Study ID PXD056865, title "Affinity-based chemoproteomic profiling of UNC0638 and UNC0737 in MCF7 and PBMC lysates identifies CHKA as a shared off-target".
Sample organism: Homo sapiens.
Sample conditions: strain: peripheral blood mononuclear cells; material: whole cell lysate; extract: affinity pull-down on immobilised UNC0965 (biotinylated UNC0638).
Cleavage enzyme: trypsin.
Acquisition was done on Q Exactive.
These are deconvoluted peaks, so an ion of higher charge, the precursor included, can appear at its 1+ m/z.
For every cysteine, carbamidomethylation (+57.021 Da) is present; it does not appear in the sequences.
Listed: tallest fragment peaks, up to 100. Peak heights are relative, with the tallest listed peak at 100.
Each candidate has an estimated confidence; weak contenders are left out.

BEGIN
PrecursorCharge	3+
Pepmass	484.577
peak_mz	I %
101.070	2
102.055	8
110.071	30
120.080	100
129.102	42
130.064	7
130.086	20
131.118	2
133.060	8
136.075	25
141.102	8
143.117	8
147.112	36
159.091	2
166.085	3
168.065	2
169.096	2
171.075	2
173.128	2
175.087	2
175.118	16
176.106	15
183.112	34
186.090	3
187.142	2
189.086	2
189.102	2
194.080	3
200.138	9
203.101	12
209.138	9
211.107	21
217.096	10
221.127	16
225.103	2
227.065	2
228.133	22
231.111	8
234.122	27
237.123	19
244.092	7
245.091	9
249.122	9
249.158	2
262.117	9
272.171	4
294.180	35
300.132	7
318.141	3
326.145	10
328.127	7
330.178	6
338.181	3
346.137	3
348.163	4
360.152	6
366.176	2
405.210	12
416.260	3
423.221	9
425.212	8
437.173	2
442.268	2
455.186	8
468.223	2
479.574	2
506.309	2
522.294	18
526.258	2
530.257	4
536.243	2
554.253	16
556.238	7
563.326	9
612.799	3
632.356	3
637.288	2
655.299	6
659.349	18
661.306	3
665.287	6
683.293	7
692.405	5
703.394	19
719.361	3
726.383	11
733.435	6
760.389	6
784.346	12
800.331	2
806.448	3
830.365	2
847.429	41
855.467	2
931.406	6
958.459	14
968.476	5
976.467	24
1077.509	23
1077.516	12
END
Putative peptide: LNFTESTHVEFK 0.99
Modifications: none
Monoisotopic mass: 1450.7092 Da
Explained intensity: 59%
Cleavages seen: 10 of 11
Organism: Homo sapiens
Observed mass: 1450.709 Da
Fragment ions:
- imm. E, 102.055
- imm. H, 110.071
- imm. F, 120.080
- y1-H2O, 129.102
- y1-NH3, 130.086
- y1, 147.112
- internal ST-H2O, 171.075
- internal ST, 189.086
- a2, 200.138
- b2-NH3, 211.107
- internal FT-CO, 221.127
- b2, 228.133
- internal FT-H2O, 231.111
- internal NF-CO, 234.122
- internal FT, 249.122
- internal NF, 262.117
- y2, 294.180
- internal STH, 326.145
- y5²⁺, 330.178
- internal THV, 338.181
- internal HVE-H2O, 348.163
- internal HVE, 366.176
- y3-H2O, 405.210
- y3, 423.221
- internal STHV, 425.212
- internal ESTH, 455.186
- y4, 522.294
- y9-H2O²⁺, 530.257
- y10²⁺, 612.799
- y5, 659.349
- y11-NH3²⁺, 661.306
- y6, 760.389
- y7, 847.429
- y8-H2O, 958.459
- y8, 976.467
- y9, 1077.516